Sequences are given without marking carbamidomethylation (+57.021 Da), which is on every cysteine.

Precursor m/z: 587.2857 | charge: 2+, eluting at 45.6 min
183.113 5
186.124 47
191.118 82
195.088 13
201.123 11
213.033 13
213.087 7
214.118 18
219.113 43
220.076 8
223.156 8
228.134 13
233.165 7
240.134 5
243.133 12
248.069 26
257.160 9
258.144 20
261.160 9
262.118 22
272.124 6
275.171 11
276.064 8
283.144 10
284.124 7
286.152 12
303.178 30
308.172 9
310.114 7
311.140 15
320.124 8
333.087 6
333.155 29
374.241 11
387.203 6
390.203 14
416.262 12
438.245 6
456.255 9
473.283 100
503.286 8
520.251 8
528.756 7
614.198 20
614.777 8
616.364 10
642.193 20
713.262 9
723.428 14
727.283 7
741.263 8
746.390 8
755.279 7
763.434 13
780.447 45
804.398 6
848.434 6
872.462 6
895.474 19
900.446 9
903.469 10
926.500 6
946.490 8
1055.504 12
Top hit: SCYFLEVQK
Estimated probability: 0.90
Modified residues: only the fixed ones | Calculated monoisotopic mass: 1172.5536 Da | Mass error: +2.8 ppm | Backbone bonds with an ion: 6 of 8 | From protein: Uncharacterized protein (LMXM_08_29_0480, E9AM31) | Position in protein: 84-92 | Species: Leishmania mexicana | Measured neutral mass: 1172.557 Da | Stretches of unproven order: S1-C2, Q8-K9
Labelled peaks:
183.113 5 ?
186.124 47 ?
191.118 82 ?
195.088 13 ?
201.123 11 ?
213.033 13 ?
213.087 7 ?
214.118 18 ?
219.113 43 ?
220.076 8 a2
223.156 8 ?
228.134 13 ?
233.165 7 ?
240.134 5 ?
243.133 12 ?
248.069 26 b2
257.160 9 y2-H2O
258.144 20 y2-NH3
261.160 9 ?
262.118 22 ?
272.124 6 ?
275.171 11 y2
276.064 8 ?
283.144 10 ?
284.124 7 ?
286.152 12 ?
303.178 30 ?
308.172 9 ?
310.114 7 ?
311.140 15 ?
320.124 8 ?
333.087 6 ?
333.155 29 ?
374.241 11 y3
387.203 6 ?
390.203 14 ?
416.262 12 ?
438.245 6 ?
456.255 9 ?
473.283 100 ?
503.286 8 y4
520.251 8 ?
528.756 7 ?
614.198 20 ?
614.777 8 ?
616.364 10 y5
642.193 20 ?
713.262 9 ?
723.428 14 ?
727.283 7 ?
741.263 8 ?
746.390 8 ?
755.279 7 ?
763.434 13 y6
780.447 45 ?
804.398 6 ?
848.434 6 ?
872.462 6 ?
895.474 19 ?
900.446 9 ?
903.469 10 ?
926.500 6 y7
946.490 8 ?
1055.504 12 ?
Probable second peptide in the scan: AFNVVGDCDGHIGIGAR (3+, m/z 586.62): b2 at 219.113 | y3 at 303.178 | b3 at 333.155 | y4 at 416.262 | y5 at 473.283 | y7 at 723.428 | y8 at 780.447 | y9 at 895.474 | y10 at 1055.504

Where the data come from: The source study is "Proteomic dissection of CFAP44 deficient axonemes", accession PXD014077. organism=Leishmania mexicana MHOM/GT/2001/U1103. The sample: strain: MHOM/GT/2001/U1103 Cas9 T7; material: flagellar skeletons (axonemes) of promastigotes; genotype: parental (Cas9 T7); extract: detergent- and salt-insoluble flagellar skeleton fraction. Proteins were cut into peptides with trypsin. The peptide ions were fragmented by HCD; the mass spectrometer was Q Exactive.